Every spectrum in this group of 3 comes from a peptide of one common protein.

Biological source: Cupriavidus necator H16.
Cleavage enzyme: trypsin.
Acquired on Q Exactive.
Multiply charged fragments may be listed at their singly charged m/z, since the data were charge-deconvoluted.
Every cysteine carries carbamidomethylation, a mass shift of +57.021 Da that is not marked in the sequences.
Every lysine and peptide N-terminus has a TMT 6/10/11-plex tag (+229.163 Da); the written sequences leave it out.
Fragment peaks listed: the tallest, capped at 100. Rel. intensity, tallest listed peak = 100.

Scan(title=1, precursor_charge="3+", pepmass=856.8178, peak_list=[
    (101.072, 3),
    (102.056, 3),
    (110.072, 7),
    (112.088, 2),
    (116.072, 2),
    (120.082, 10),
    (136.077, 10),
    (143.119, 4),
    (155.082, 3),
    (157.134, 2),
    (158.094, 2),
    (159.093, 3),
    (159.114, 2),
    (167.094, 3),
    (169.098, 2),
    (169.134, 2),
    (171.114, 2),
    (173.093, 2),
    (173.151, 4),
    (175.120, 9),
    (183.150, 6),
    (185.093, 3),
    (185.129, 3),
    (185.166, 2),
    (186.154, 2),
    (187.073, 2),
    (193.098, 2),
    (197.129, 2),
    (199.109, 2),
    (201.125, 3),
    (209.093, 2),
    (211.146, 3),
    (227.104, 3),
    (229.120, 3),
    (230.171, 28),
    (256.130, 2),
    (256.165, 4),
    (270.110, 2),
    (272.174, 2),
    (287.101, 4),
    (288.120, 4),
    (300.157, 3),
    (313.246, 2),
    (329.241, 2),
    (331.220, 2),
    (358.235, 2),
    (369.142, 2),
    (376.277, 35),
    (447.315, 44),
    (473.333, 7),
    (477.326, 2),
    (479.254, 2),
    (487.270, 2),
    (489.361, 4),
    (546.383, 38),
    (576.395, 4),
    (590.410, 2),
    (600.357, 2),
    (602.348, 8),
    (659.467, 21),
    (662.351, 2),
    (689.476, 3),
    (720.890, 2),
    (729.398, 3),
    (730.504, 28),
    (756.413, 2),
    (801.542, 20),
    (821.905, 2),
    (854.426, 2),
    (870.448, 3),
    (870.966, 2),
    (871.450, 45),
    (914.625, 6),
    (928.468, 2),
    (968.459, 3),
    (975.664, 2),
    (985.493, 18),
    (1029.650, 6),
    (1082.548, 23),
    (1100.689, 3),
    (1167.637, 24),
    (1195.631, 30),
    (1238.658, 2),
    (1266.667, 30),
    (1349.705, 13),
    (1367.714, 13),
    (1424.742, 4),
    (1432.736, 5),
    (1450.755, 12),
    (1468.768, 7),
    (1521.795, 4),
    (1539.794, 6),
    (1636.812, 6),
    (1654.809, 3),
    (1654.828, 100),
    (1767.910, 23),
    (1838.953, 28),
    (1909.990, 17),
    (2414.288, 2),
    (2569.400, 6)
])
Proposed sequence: RSEPGDGGPIATTADLAALVAK (firm, 99%)
Explained peaks:
1654.828	b15
871.450	b6
447.315	y2
546.383	y3
376.277	y1
1266.667	b11
1195.631	b10
230.171	whole tag
730.504	y5
1838.953	b17
1167.637	a10
1082.548	b9
1767.910	b16
659.467	y4
801.542	y6
985.493	b8
1909.990	b18
1349.705	b12-H2O
1367.714	b12
1450.755	b13-H2O
602.348	b3
1468.768	b13
1539.794	b14
183.150	PI-CO internal
1636.812	b15-H2O
1029.650	y8
914.625	y7
1521.795	b14-H2O
287.101	GDGG internal
143.119	VA-CO internal
288.120	TAD internal
256.165	LAA internal
1100.689	y9
185.129	IA internal
229.120	DL internal
155.082	PG internal
968.459	b8-NH3
300.157	ADL internal
102.056	immonium E
227.104	EP internal
211.146	PI internal
201.125	DL-CO internal
173.093	AT internal
209.093	EP-H2O internal
199.109	EP-CO internal
112.088	immonium R-NH3
157.134	IA-CO internal
928.468	b7
854.426	b6-NH3
270.110	PGD internal
187.073	AD internal
171.114	VA internal

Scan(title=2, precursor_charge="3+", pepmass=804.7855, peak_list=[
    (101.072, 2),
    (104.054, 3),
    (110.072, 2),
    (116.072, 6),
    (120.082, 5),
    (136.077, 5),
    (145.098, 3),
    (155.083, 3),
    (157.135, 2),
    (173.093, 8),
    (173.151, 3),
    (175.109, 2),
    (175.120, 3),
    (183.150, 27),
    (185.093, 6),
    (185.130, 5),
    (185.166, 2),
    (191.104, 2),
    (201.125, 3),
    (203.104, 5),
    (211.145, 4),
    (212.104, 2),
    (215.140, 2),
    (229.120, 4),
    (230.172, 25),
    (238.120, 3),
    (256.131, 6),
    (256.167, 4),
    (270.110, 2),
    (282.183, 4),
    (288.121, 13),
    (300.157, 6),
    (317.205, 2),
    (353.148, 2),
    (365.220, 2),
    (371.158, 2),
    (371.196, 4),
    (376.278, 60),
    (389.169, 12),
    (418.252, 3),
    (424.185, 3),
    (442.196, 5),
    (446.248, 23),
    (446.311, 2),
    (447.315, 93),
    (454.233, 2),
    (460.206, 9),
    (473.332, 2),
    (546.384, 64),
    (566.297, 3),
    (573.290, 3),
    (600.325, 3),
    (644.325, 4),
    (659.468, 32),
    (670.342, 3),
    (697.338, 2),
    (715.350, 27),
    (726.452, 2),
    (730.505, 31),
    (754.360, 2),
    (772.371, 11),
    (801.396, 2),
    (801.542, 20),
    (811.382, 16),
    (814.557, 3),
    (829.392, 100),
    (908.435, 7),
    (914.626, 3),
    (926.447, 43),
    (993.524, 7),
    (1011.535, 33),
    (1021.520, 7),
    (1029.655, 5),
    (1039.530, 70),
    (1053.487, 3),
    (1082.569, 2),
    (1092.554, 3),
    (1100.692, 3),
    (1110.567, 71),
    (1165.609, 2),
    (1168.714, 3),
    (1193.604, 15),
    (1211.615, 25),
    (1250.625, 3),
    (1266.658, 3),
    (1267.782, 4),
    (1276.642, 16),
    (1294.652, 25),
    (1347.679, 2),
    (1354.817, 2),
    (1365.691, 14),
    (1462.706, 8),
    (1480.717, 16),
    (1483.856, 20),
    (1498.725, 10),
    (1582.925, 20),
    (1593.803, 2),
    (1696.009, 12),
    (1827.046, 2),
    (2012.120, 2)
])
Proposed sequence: SEPGDGGPIATTADLAALVAK (firm, 99%)
Explained peaks:
829.392	b7
447.315	y2
1110.567	b10
1039.530	b9
546.384	y3
376.278	y1
926.447	b8
1011.535	a9
659.468	y4
730.505	y5
183.150	PI-CO internal
715.350	b5
1294.652	b12-H2O
230.172	whole tag
1211.615	b11
446.248	b2
801.542	y6
1480.717	b14-H2O
811.382	b7-H2O
1193.604	b11-H2O
1365.691	b13-H2O
288.121	TAD internal
389.169	TTAD internal
772.371	b6
1498.725	b14
173.093	AT internal
908.435	b8-H2O
1021.520	b9-H2O
185.093	TT-H2O internal
300.157	ADL internal
203.104	TT internal
1029.655	y8
185.130	IA internal
211.145	PI internal
256.167	LAA internal
282.183	PIA internal
229.120	DL internal
371.196	ADLA internal
914.626	y7
201.125	DL-CO internal
1092.554	b10-H2O
155.083	PG internal
600.325	b4
418.252	a2
1100.692	y9
145.098	AT-CO internal
317.205	b1
801.396	a7
157.135	IA-CO internal
270.110	PGD internal
1082.569	a10
175.109	TT-CO internal
212.104	GGP internal
1593.803	b15-H2O
697.338	b5-H2O
754.360	b6-H2O

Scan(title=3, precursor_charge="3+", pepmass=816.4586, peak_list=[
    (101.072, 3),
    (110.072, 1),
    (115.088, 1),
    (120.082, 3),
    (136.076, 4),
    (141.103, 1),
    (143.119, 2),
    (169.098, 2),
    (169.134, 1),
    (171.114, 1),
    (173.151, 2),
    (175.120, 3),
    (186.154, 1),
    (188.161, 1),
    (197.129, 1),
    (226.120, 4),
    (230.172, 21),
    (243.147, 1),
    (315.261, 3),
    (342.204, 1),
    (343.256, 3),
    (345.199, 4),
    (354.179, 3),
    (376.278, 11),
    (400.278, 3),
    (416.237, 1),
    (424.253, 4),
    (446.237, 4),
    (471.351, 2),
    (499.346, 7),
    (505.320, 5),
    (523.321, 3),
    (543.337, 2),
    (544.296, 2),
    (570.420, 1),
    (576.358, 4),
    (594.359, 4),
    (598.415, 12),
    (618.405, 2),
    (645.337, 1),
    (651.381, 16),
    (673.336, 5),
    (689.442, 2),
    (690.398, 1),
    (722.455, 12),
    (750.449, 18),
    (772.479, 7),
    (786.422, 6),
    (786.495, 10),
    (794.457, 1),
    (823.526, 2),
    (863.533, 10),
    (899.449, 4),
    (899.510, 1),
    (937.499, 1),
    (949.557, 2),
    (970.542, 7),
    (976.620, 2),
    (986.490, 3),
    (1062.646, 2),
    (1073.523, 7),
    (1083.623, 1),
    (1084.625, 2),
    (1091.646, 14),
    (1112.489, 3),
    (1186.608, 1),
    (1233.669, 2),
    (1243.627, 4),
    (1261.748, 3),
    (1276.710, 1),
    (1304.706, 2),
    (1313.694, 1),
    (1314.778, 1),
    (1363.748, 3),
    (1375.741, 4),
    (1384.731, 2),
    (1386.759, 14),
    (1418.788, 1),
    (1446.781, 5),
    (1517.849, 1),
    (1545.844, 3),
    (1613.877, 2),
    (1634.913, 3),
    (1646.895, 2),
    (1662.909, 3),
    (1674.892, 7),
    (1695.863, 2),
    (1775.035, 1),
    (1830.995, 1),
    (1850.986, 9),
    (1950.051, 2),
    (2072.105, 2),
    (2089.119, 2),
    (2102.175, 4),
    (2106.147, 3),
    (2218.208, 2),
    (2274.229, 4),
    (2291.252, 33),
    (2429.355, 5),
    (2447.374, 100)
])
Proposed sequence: GHVAGVLLDLGISSPQIDEAAR (good, 90%)
Explained peaks:
230.172	whole tag
750.449	b6
651.381	b5
1091.646	b9
722.455	a6
863.533	b7
1073.523	y10
594.359	b4
1243.627	y12
424.253	b2
446.237	y4
175.120	y1
986.490	y9
101.072	immonium Q
1261.748	b11
523.321	b3
976.620	b8
1186.608	y11
110.072	immonium H

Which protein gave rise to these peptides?
Ribosomal RNA small subunit methyltransferase H (rsmH, Q0K6L6).

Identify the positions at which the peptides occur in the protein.
GHVAGVLLDLGISSPQIDEAAR (97-118), RSEPGDGGPIATTADLAALVAK (176-197), SEPGDGGPIATTADLAALVAK (177-197).

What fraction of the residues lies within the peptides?
covered=44; length=333 residues; coverage=13%